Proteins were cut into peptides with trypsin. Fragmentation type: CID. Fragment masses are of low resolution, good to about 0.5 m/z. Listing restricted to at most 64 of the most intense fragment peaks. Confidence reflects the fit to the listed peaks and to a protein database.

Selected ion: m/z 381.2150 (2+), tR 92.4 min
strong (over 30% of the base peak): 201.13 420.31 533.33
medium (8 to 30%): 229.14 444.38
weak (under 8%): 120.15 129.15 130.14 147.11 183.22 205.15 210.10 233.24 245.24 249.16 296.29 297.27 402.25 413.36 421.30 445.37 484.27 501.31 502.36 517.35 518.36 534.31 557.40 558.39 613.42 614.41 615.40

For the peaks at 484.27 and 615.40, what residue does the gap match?
Observed 131.13, residue mass 131.04, matched to methionine (M).

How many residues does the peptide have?
7 amino acid residues.

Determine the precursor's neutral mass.
Neutral mass = 2 × (m/z − 1.00728) = 760.415 Da.

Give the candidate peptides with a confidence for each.
DLLAAMK, 99%

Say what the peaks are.
y1-H2O: 129.15
y1-NH3: 130.14
y1: 147.11
a2: 201.13
b2: 229.14
y4-H2O: 402.25
b4: 413.36
y4: 420.31
y4 M+1: 421.30
b5: 484.27
y5: 533.33
y5 M+1: 534.31
b6: 615.40

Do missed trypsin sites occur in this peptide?
Missed sites: 0.

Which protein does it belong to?
Putative glutamate--cysteine ligase 2 (Bd2263, Q6MKW4, Bdellovibrio bacteriovorus), residues 316 to 322.